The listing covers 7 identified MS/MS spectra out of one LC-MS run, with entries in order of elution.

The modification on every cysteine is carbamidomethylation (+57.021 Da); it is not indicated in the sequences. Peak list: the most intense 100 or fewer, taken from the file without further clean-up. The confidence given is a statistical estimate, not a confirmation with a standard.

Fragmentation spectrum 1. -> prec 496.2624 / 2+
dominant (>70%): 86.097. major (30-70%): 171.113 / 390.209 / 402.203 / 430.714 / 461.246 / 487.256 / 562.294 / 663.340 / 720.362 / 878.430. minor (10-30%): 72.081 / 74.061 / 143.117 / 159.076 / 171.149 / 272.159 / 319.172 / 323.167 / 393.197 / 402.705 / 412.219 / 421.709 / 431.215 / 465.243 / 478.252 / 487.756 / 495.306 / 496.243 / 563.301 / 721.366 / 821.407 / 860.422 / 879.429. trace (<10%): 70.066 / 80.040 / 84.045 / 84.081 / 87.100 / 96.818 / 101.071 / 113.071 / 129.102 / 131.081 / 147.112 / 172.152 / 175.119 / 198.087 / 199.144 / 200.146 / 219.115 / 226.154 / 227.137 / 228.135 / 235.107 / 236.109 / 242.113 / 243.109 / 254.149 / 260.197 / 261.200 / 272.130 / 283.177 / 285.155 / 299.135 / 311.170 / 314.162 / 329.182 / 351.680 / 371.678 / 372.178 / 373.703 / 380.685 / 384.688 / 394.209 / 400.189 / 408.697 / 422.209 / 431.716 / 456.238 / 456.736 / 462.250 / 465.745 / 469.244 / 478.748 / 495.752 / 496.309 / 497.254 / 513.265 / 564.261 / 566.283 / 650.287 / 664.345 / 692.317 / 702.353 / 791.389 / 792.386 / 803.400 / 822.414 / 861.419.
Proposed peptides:
1. LGTGTTAAGSR: 0.99
Explained peaks: 175.119 [y1]; 319.172 [y3]; 390.209 [y4]; 461.246 [y5]; 562.294 [y6]; 663.340 [y7]; 720.362 [y8]; 821.407 [y9]; 878.430 [y10]; 171.113 [b2]; 272.159 [b3]; 329.182 [b4]; 323.167 [y7-18^2]; 702.353 [y8-18]; 351.680 [y8-18^2]; 803.400 [y9-18]; 402.203 [y9-18^2]; 860.422 [y10-18]; 430.714 [y10-18^2]; 254.149 [b3-18]; 311.170 [b4-18]; 412.219 [b5-18]; 513.265 [b6-18]; 143.117 [a2]; 487.256 [p-18^2]; 131.081 [GT-28 internal]; 159.076 [GT internal]; 74.061 [T immonium]; 86.097 [L/I immonium]; 87.100 [L/I immonium M+1]; 402.705 [y9-18^2 M+1]; 431.215 [y10-18^2 M+1]; 431.716 [y10-18^2 M+2]; 462.250 [y5 M+1]; 487.756 [p-18^2 M+1]; 563.301 [y6 M+1]; 664.345 [y7 M+1]; 721.366 [y8 M+1]; 822.414 [y9 M+1]; 861.419 [y10-18 M+1]; 879.429 [y10 M+1]

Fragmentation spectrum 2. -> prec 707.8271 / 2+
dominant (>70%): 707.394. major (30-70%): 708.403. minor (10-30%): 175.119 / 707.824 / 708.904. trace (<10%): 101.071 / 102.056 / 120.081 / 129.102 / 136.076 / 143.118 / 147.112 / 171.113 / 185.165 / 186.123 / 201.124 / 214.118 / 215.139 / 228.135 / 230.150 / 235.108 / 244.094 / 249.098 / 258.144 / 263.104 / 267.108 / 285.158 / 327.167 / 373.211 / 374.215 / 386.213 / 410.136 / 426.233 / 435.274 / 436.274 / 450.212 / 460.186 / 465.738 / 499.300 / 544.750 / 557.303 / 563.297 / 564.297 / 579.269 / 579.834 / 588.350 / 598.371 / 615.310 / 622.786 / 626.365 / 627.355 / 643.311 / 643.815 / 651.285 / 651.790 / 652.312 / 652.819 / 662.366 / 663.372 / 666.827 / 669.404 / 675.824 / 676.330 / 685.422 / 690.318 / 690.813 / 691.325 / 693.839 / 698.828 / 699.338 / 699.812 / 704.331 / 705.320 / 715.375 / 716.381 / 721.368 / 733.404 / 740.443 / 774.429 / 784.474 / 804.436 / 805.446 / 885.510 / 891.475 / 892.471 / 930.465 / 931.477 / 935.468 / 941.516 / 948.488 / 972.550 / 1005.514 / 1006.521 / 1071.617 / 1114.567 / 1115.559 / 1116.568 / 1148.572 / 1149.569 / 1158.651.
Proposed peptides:
1. FDM(ox)GGSAAVLGAM(ox)R: 0.99
Explained peaks: 175.119 [y1]; 450.212 [y4]; 563.297 [y5]; 662.366 [y6]; 733.404 [y7]; 804.436 [y8]; 891.475 [y9]; 948.488 [y10]; 1005.514 [y11]; 263.104 [b2]; 410.136 [b3]; 386.213 [y4-64]; 499.300 [y5-64]; 598.371 [y6-64]; 669.404 [y7-64]; 740.443 [y8-64]; 465.738 [y10-18^2]; 941.516 [y11-64]; 460.186 [b5-64]; 235.108 [a2]; 675.824 [p-64^2]; 698.828 [p-18^2]; 707.824 [p^2]; 120.081 [F immonium]; 564.297 [y5 M+1]; 663.372 [y6 M+1]; 676.330 [p-64^2 M+1]; 805.446 [y8 M+1]; 892.471 [y9 M+1]; 1006.521 [y11 M+1]

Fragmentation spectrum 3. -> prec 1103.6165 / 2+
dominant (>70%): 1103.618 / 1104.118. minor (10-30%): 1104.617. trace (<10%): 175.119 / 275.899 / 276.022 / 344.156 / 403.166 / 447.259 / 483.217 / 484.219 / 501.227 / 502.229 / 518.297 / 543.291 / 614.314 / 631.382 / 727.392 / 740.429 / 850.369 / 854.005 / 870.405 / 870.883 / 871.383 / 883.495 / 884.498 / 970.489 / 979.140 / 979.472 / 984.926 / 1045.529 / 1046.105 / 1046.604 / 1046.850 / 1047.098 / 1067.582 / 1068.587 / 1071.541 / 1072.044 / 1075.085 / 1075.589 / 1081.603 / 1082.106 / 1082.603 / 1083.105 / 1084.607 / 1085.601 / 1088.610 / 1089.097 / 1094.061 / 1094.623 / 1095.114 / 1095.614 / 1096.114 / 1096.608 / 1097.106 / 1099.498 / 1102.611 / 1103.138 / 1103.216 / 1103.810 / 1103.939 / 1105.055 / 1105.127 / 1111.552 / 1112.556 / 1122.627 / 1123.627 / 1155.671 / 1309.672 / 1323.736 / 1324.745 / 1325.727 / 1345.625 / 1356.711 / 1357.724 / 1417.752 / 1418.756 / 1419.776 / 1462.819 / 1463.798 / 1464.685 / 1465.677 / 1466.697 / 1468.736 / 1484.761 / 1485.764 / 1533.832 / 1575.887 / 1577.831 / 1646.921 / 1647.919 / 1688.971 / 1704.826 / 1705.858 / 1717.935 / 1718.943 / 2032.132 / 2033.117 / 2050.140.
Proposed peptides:
1. DGAASVLIRPAAPGTGVIAGGSIR: 0.90
Explained peaks: 175.119 [y1]; 1084.607 [y12]; 1323.736 [y15]; 740.429 [y16^2]; 1046.105 [y23^2]; 501.227 [b6]; 614.314 [b7]; 727.392 [b8]; 883.495 [b9]; 1122.627 [b12]; 1533.832 [b17]; 1646.921 [b18]; 1717.935 [b19]; 2032.132 [b23]; 543.291 [y6-17]; 1067.582 [y12-17]; 1462.819 [y16-17]; 1575.887 [y17-17]; 1688.971 [y18-17]; 483.217 [b6-18]; 1417.752 [b16-17]; 1094.623 [p-18^2]; 1095.114 [p-17^2]; 1103.618 [p^2]; 484.219 [b6-18 M+1]; 884.498 [b9 M+1]; 1046.604 [y23^2 M+1]; 1047.098 [y23^2 M+2]; 1068.587 [y12-17 M+1]; 1085.601 [y12 M+1]; 1095.614 [p-17^2 M+1]; 1096.114 [p-17^2 M+2]; 1096.608 [p-17^2 M+3]; 1104.118 [p^2 M+1]; 1104.617 [p^2 M+2]; 1105.127 [p^2 M+3]; 1123.627 [b12 M+1]; 1324.745 [y15 M+1]; 1418.756 [b16-17 M+1]; 1647.919 [b18 M+1]; 1718.943 [b19 M+1]

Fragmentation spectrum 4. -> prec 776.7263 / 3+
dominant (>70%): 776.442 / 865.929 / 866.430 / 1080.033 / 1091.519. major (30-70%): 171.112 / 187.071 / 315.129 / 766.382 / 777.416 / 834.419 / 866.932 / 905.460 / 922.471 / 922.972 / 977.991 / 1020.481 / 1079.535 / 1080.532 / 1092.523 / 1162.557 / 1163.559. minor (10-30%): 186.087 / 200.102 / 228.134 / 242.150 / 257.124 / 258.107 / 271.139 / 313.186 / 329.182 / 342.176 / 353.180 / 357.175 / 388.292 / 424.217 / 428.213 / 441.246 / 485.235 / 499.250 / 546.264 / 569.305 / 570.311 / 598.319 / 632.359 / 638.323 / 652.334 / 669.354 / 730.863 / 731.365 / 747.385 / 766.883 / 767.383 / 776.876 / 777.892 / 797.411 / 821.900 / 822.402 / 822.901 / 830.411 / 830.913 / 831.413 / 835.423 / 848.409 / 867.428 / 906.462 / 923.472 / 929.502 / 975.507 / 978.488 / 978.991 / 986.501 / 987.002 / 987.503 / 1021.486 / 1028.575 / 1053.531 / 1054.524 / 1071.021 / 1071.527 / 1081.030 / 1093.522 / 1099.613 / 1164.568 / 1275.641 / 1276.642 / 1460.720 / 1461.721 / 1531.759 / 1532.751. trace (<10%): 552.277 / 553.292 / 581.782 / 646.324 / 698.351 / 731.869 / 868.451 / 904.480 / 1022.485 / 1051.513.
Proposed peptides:
1. AVGEQLAQAGQLAADASDEDKIK: 0.99
Explained peaks: 388.292 [y3]; 632.359 [y5]; 747.385 [y6]; 834.419 [y7]; 905.460 [y8]; 1020.481 [y9]; 1091.519 [y10]; 546.264 [y10^2]; 1162.557 [y11]; 581.782 [y11^2]; 1275.641 [y12]; 638.323 [y12^2]; 1460.720 [y14]; 730.863 [y14^2]; 1531.759 [y15]; 766.382 [y15^2]; 830.411 [y16^2]; 865.929 [y17^2]; 922.471 [y18^2]; 986.501 [y19^2]; 1079.535 [y21^2]; 171.112 [b2]; 228.134 [b3]; 357.175 [b4]; 485.235 [b5]; 598.319 [b6]; 669.354 [b7]; 797.411 [b8]; 868.451 [b9]; 1053.531 [b11]; 821.900 [y16-17^2]; 977.991 [y19-17^2]; 1071.021 [y21-17^2]; 652.334 [b7-17]; 329.182 [a4]; 186.087 [GQ internal]; 187.071 [GE internal]; 200.102 [AQ internal]; 242.150 [QL internal]; 257.124 [QAG internal]; 258.107 [EQ internal]; 271.139 [AQA internal]; 313.186 [QLA internal]; 315.129 [GEQ internal]; 428.213 [GEQL internal]; 441.246 [QLAQ internal]; 731.365 [y14^2 M+1]; 731.869 [y14^2 M+2]; 766.883 [y15^2 M+1]; 767.383 [y15^2 M+2]; 822.402 [y16-17^2 M+1]; 822.901 [y16-17^2 M+2]; 830.913 [y16^2 M+1]; 831.413 [y16^2 M+2]; 835.423 [y7 M+1]; 866.430 [y17^2 M+1]; 866.932 [y17^2 M+2]; 867.428 [y17^2 M+3]; 906.462 [y8 M+1]; 922.972 [y18^2 M+1]; 923.472 [y18^2 M+2]; 978.488 [y19-17^2 M+1]; 978.991 [y19-17^2 M+2]; 987.002 [y19^2 M+1]; 987.503 [y19^2 M+2]; 1021.486 [y9 M+1]; 1022.485 [y9 M+2]; 1071.527 [y21-17^2 M+1]; 1080.033 [y21^2 M+1]; 1080.532 [y21^2 M+2]; 1081.030 [y21^2 M+3]; 1092.523 [y10 M+1]; 1093.522 [y10 M+2]; 1163.559 [y11 M+1]; 1164.568 [y11 M+2]; 1276.642 [y12 M+1]; 1461.721 [y14 M+1]; 1532.751 [y15 M+1]

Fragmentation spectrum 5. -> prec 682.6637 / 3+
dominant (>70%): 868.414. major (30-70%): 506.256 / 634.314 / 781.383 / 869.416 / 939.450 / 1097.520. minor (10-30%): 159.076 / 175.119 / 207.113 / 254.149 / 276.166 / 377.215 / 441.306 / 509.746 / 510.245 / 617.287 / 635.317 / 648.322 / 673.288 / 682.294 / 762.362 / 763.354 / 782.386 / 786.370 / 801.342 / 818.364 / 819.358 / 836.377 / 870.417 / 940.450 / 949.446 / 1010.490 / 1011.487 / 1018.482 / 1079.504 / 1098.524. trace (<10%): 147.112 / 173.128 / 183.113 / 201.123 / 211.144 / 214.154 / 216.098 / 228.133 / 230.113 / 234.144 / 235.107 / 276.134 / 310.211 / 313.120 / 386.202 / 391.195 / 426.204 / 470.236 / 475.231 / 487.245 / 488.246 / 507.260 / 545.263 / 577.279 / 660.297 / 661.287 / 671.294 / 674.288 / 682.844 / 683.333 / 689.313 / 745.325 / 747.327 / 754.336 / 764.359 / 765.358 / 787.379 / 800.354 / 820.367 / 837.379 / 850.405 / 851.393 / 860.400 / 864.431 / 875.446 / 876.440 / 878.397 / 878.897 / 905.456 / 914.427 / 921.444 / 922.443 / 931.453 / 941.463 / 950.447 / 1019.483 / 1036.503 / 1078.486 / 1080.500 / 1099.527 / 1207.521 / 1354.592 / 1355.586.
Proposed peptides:
1. ASLNTDSFISAASFQETTR: 0.99
Explained peaks: 175.119 [y1]; 276.166 [y2]; 377.215 [y3]; 506.256 [y4]; 634.314 [y5]; 781.383 [y6]; 391.195 [y6^2]; 868.414 [y7]; 939.450 [y8]; 1010.490 [y9]; 1097.520 [y10]; 159.076 [b2]; 386.202 [b4]; 487.245 [b5]; 689.313 [b7]; 836.377 [b8]; 1036.503 [b10]; 488.246 [y4-18]; 617.287 [y5-17]; 850.405 [y7-18]; 851.393 [y7-17]; 921.444 [y8-18]; 1079.504 [y10-18]; 254.149 [b3-18]; 671.294 [b7-18]; 818.364 [b8-18]; 819.358 [b8-17]; 931.453 [b9-18]; 1018.482 [b10-18]; 173.128 [SL-28 internal]; 183.113 [SL-18 internal]; 201.123 [SL internal]; 207.113 [SF-28 internal]; 216.098 [NT internal]; 228.133 [LN internal]; 230.113 [SAA internal]; 235.107 [SF internal]; 276.134 [FQ internal]; 507.260 [y4 M+1]; 635.317 [y5 M+1]; 782.386 [y6 M+1]; 820.367 [b8-17 M+1]; 837.379 [b8 M+1]; 869.416 [y7 M+1]; 870.417 [y7 M+2]; 922.443 [y8-18 M+1]; 940.450 [y8 M+1]; 1011.487 [y9 M+1]; 1019.483 [b10-18 M+1]; 1080.500 [y10-18 M+1]; 1098.524 [y10 M+1]; 1099.527 [y10 M+2]

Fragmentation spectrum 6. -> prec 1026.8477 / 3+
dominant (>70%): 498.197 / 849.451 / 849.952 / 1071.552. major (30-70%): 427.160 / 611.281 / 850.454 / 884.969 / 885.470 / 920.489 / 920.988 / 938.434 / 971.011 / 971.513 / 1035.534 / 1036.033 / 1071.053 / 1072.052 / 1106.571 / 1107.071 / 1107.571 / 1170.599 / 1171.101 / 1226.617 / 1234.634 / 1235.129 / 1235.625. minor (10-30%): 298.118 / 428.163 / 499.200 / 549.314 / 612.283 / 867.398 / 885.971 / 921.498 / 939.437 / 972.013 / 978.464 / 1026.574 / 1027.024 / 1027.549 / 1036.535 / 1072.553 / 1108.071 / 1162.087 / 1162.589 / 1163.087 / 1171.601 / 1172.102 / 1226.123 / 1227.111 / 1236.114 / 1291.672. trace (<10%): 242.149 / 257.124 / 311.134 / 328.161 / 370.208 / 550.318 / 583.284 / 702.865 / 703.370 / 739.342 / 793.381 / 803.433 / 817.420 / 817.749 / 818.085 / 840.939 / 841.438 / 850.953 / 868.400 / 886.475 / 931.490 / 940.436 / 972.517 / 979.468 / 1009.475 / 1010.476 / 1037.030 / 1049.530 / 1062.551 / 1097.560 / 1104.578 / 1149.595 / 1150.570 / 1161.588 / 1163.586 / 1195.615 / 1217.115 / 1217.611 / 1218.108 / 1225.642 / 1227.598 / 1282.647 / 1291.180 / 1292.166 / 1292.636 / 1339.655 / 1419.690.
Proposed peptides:
1. (pyro)-QWEAIQQAAETAAPPVLLNRDEDFINR: 0.99
Explained peaks: 549.314 [y4]; 793.381 [y6]; 702.865 [y11^2]; 849.451 [y14^2]; 884.969 [y15^2]; 920.489 [y16^2]; 971.011 [y17^2]; 1035.534 [y18^2]; 1071.053 [y19^2]; 1106.571 [y20^2]; 1170.599 [y21^2]; 1234.634 [y22^2]; 1291.180 [y23^2]; 298.118 [b2]; 427.160 [b3]; 498.197 [b4]; 611.281 [b5]; 739.342 [b6]; 867.398 [b7]; 938.434 [b8]; 1009.475 [b9]; 840.939 [y14-17^2]; 1097.560 [y20-18^2]; 1161.588 [y21-18^2]; 1162.087 [y21-17^2]; 1226.123 [y22-17^2]; 1282.647 [y23-17^2]; 583.284 [a5]; 242.149 [IQ internal]; 257.124 [QQ internal]; 328.161 [QQA internal]; 370.208 [IQQ internal]; 428.163 [b3 M+1]; 499.200 [b4 M+1]; 550.318 [y4 M+1]; 612.283 [b5 M+1]; 703.370 [y11^2 M+1]; 841.438 [y14-17^2 M+1]; 849.952 [y14^2 M+1]; 850.454 [y14^2 M+2]; 850.953 [y14^2 M+3]; 868.400 [b7 M+1]; 885.470 [y15^2 M+1]; 885.971 [y15^2 M+2]; 886.475 [y15^2 M+3]; 920.988 [y16^2 M+1]; 939.437 [b8 M+1]; 940.436 [b8 M+2]; 971.513 [y17^2 M+1]; 972.013 [y17^2 M+2]; 972.517 [y17^2 M+3]; 1010.476 [b9 M+1]; 1036.033 [y18^2 M+1]; 1036.535 [y18^2 M+2]; 1037.030 [y18^2 M+3]; 1071.552 [y19^2 M+1]; 1072.052 [y19^2 M+2]; 1072.553 [y19^2 M+3]; 1107.071 [y20^2 M+1]; 1107.571 [y20^2 M+2]; 1108.071 [y20^2 M+3]; 1162.589 [y21-17^2 M+1]; 1163.087 [y21-17^2 M+2]; 1163.586 [y21-17^2 M+3]; 1171.101 [y21^2 M+1]; 1171.601 [y21^2 M+2]; 1172.102 [y21^2 M+3]; 1226.617 [y22-17^2 M+1]; 1227.111 [y22-17^2 M+2]; 1235.129 [y22^2 M+1]; 1235.625 [y22^2 M+2]; 1291.672 [y23^2 M+1]; 1292.166 [y23^2 M+2]

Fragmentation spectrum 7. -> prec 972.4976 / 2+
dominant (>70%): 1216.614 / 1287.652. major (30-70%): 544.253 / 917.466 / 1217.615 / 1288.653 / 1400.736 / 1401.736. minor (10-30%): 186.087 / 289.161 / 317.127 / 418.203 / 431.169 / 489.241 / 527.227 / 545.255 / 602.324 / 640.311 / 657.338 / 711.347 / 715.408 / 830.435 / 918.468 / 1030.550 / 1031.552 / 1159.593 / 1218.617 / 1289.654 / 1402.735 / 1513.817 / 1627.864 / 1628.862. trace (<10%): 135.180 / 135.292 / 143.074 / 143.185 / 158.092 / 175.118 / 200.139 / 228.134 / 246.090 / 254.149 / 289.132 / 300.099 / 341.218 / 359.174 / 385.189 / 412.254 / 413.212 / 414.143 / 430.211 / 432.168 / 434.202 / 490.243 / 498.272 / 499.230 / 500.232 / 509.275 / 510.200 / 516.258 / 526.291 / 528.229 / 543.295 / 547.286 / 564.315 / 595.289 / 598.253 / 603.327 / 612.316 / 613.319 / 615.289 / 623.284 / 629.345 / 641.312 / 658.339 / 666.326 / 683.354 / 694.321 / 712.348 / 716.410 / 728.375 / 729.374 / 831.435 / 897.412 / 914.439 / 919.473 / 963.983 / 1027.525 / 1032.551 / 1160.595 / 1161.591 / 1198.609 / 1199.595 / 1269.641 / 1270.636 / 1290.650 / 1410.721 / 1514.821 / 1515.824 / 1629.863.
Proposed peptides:
1. NAMNLLAGELSDLLAENR: 0.99
Explained peaks: 175.118 [y1]; 289.161 [y2]; 418.203 [y3]; 489.241 [y4]; 602.324 [y5]; 715.408 [y6]; 830.435 [y7]; 917.466 [y8]; 1030.550 [y9]; 1159.593 [y10]; 1216.614 [y11]; 1287.652 [y12]; 1400.736 [y13]; 1513.817 [y14]; 1627.864 [y15]; 186.087 [b2]; 317.127 [b3]; 431.169 [b4]; 544.253 [b5]; 657.338 [b6]; 728.375 [b7]; 914.439 [b9]; 1027.525 [b10]; 1198.609 [y11-18]; 1199.595 [y11-17]; 1269.641 [y12-18]; 1270.636 [y12-17]; 300.099 [b3-17]; 414.143 [b4-17]; 527.227 [b5-17]; 640.311 [b6-17]; 711.347 [b7-17]; 897.412 [b9-17]; 158.092 [a2]; 289.132 [a3]; 516.258 [a5]; 629.345 [a6]; 963.983 [p-17^2]; 200.139 [NL-28 internal]; 228.134 [NL internal]; 246.090 [MN internal]; 341.218 [NLL internal]; 359.174 [MNL internal]; 412.254 [NLLA internal]; 430.211 [AMNL internal]; 490.243 [y4 M+1]; 528.229 [b5-17 M+1]; 545.255 [b5 M+1]; 603.327 [y5 M+1]; 641.312 [b6-17 M+1]; 658.339 [b6 M+1]; 712.348 [b7-17 M+1]; 716.410 [y6 M+1]; 729.374 [b7 M+1]; 831.435 [y7 M+1]; 918.468 [y8 M+1]; 919.473 [y8 M+2]; 1031.552 [y9 M+1]; 1032.551 [y9 M+2]; 1160.595 [y10 M+1]; 1161.591 [y10 M+2]; 1217.615 [y11 M+1]; 1218.617 [y11 M+2]; 1288.653 [y12 M+1]; 1289.654 [y12 M+2]; 1290.650 [y12 M+3]; 1401.736 [y13 M+1]; 1402.735 [y13 M+2]; 1514.821 [y14 M+1]; 1515.824 [y14 M+2]; 1628.862 [y15 M+1]; 1629.863 [y15 M+2]

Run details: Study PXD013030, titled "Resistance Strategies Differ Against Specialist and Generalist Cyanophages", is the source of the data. Recorded for this sample: organism: Synechococcus; treatment: cyanophage infection. Proteins were subjected to digestion with trypsin. Note that the data were acquired on Q Exactive with HCD fragmentation.